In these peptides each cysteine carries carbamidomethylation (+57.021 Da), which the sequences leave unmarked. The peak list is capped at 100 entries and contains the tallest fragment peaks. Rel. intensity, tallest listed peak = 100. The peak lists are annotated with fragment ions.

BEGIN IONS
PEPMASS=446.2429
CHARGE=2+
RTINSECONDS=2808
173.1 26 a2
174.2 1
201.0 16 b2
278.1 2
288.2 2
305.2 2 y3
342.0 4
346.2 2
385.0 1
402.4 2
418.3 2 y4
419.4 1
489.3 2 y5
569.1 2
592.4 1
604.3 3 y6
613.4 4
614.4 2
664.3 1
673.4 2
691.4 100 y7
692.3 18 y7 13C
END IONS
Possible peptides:
1. SISDALTGK [secure]
Theoretical neutral mass: 890.4709 Da; Error: +0.4 ppm; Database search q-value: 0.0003; Protein: DNA-directed RNA polymerase subunit beta' (rpoC, Q5ZZS2); Position in protein: 409-417; Order taken from the database: S1-I2, T7-K9

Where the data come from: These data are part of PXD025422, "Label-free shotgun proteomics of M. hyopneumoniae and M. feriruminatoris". Organisms in this study: Mesomycoplasma hyopneumoniae 232 and Mycoplasma feriruminatoris. Experimental condition: strain: 232; material: cells; medium: Hayflick medium without glucose with 0.5% sodium pyruvate; time: 48 h growth. Digestion: trypsin. The fragmentation method was CID, and the measurements were made on LTQ Orbitrap Velos. Low-resolution MS/MS; allow 0.5 m/z on fragment masses.